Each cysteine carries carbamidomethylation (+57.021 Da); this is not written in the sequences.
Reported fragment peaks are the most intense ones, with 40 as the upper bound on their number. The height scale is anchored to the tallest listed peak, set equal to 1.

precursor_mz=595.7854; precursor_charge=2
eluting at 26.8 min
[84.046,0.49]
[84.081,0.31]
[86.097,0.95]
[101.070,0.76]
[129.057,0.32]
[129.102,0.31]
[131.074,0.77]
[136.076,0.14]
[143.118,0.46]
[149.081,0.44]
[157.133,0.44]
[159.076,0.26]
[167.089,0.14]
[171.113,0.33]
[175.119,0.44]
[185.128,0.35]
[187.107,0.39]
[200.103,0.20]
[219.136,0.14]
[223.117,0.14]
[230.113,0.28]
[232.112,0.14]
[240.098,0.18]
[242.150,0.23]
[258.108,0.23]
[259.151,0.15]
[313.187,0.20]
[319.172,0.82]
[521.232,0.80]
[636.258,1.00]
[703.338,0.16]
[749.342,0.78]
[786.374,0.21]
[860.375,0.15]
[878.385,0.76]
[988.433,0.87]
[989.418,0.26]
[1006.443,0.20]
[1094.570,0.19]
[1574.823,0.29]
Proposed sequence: LAQELDSDGSR (confidence 0.99)
Modified residues: none; Formula: C47H79N15O21; Calculated monoisotopic mass: 1189.5575 Da; Mass error: -1.0 ppm; Explained intensity: 65%; Backbone bonds with an ion: 7 of 10; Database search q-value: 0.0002; Precursor neutral mass: 1189.556 Da; Order not shown by the fragments: L1-A2, S7-D8, G9-S10
Assigned peaks:
636.258  y6
86.097  imm(L/I)
988.433  y9-H2O
319.172  y3
521.232  y5
749.342  y7
878.385  y8
101.070  imm(Q)
84.046  imm(E-H2O)
157.133  a2
175.119  y1
185.128  b2
230.113  internal QE-CO
989.418  y9-NH3
258.108  internal QE
200.103  internal AQ
1006.443  y9
313.187  b3
240.098  internal QE-H2O
860.375  y8-H2O

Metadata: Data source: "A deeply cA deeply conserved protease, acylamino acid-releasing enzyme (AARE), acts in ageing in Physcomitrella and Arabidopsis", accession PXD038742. Sample details: organism: Physcomitrella patens. Digestion was done with trypsin. Data acquired on Q Exactive.